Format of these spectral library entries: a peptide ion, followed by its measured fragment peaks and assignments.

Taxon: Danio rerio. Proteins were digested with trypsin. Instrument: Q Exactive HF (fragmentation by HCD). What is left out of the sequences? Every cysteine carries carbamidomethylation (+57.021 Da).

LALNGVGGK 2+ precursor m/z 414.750
715.404 11 y8, 682.394 19 b8, 644.372 15 y7,
631.362 10, 611.260 12, 593.334 3,
583.308 97, 567.360 4, 565.298 8,
531.290 10 y6, 529.294 3, 484.324 10,
479.244 3, 451.229 3, 437.203 4,
433.028 4, 420.246 20, 419.194 4,
417.243 4 y5, 406.230 3 prec-NH3(2+), 397.003 4,
395.999 4, 385.257 13, 383.233 3,
382.203 3, 374.227 4, 364.710 32,
350.171 5, 344.977 16, 333.213 14,
332.712 14, 332.160 11, 304.006 5,
303.972 5, 288.202 4, 274.140 3,
261.155 7 y3, 251.103 6, 247.144 15,
245.094 3, 235.145 3, 235.119 5,
234.145 33, 233.093 3, 219.149 100,
219.114 3, 218.150 4, 217.152 24,
217.127 5, 216.134 5, 213.033 18,
204.135 3 y2, 201.123 4, 199.108 4,
198.125 3, 191.118 5, 187.108 4 y2-NH3,
185.128 10 b2, 175.119 7, 171.113 7,
169.097 5, 157.133 13 a2, 147.113 8 y1,
140.143 3
Match confidence: confident